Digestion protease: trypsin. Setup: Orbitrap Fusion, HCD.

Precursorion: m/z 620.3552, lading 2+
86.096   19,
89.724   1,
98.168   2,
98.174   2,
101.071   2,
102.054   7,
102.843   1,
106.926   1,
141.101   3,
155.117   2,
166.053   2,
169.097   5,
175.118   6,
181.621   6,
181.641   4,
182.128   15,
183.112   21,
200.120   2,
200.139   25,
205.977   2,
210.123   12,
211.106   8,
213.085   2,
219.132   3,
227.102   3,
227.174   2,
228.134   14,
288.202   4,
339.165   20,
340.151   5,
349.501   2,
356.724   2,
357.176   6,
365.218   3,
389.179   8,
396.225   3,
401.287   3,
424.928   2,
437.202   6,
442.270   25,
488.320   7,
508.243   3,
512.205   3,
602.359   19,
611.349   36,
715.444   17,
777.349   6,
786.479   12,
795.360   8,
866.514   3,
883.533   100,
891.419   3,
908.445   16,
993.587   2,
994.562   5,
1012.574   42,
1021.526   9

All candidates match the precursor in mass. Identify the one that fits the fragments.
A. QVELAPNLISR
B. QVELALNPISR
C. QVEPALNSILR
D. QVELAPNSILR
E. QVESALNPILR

QVEPALNSILR, candidate C. Ion matches (b and y): 8 for A, 6 for B, 12 for C, 10 for D and 8 for E.

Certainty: 0.99
Fragment annotation:
  883.533 y8
  1012.574 y9
  611.349 prec-H2O++
  200.139 a2
  442.270 y8++
  339.165 b3-H2O
  602.359 y5
  86.096 Imm-L/I
  715.444 y6
  228.134 b2
  786.479 y7
  210.123 b2-H2O
  211.106 b2-NH3
  102.054 Imm-E
  488.320 y4
  357.176 b3
  437.202 b4-NH3
  175.118 y1
  994.562 y9-H2O
  340.151 b3-NH3
  169.097 int. PA
  288.202 y2
  401.287 y3
  227.102 int. EP
  508.243 b5-NH3
  866.514 y8-NH3
  396.225 int. PALN
  141.101 int. PA-CO
  227.174 int. IL
  101.071 a1